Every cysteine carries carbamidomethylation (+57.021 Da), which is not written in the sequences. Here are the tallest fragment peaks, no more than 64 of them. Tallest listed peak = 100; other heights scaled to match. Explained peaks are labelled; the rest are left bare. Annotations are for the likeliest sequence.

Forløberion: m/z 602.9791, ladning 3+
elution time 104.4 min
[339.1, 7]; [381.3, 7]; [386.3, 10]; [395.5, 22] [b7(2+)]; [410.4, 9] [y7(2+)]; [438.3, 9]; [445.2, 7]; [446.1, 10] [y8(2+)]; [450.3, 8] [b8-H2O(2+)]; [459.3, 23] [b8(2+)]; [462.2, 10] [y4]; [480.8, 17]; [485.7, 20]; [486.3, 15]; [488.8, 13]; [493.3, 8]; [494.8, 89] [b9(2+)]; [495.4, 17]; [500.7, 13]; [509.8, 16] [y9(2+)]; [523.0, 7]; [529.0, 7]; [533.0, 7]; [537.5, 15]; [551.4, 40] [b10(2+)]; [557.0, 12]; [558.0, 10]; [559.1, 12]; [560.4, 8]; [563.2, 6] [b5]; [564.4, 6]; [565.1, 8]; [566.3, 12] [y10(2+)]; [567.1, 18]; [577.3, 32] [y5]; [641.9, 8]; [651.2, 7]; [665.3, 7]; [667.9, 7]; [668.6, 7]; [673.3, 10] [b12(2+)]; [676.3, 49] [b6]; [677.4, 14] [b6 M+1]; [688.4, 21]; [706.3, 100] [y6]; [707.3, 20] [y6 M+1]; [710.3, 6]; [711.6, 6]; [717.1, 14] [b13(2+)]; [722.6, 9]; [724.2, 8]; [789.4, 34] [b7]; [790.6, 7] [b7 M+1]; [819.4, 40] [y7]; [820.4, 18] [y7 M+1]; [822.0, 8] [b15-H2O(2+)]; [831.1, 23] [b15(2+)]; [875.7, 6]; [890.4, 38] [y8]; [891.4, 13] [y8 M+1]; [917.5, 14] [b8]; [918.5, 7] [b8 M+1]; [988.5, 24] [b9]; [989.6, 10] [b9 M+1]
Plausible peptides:
#1 DRFSGLLQAIEDSDLK: 99%
Chemical formula: C78H127N21O28
Calculated monoisotopic mass: 1805.9159 Da
Error: -0.3 ppm
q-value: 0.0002
Source protein: IMP-specific 5'-nucleotidase 1 (isn1, O14349)
Residues: 197-212
Organism: Schizosaccharomyces pombe
Measured neutral mass: 1805.915 Da

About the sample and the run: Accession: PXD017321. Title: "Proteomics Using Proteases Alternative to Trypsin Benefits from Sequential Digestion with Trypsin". Species of origin: Schizosaccharomyces pombe OY26. The sample: strain: oy26; material: whole cell lysate; extract: in-gel digest with AspN. Digested with Asp-N. Precursors were fragmented using CID; instrument: LTQ Orbitrap Elite. Fragment tolerance: 0.5 m/z.